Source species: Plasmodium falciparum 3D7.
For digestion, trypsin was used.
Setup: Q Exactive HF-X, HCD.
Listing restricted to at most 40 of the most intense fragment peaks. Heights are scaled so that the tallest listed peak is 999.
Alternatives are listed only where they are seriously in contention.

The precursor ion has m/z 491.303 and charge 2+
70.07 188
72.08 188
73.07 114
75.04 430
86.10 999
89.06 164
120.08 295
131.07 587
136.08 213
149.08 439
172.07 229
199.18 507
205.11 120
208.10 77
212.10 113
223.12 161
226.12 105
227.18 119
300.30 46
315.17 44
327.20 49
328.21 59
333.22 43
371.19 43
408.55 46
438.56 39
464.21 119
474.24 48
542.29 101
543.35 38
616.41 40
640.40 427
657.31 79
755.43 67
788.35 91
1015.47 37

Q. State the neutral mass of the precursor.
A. 980.591 Da, the result of (m/z minus 1.00728) times 2.

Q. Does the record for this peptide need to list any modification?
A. No reportable modification.

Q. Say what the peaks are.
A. 333.22 is y3 +VSK, 543.35 is y5 +PL, 640.40 is y6 +P, 755.43 is y7 +D, 227.18 is b2 +LL, 199.18 is a2, 70.07 is imm P, 72.08 is imm V, 86.10 is imm L/I

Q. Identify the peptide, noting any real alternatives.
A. LLDPPLVSK 98%

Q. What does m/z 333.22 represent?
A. The peak at m/z 333.22 comes from y3, that is, the last 3 residues (VSK), charge 1+.

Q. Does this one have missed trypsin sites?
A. It has none.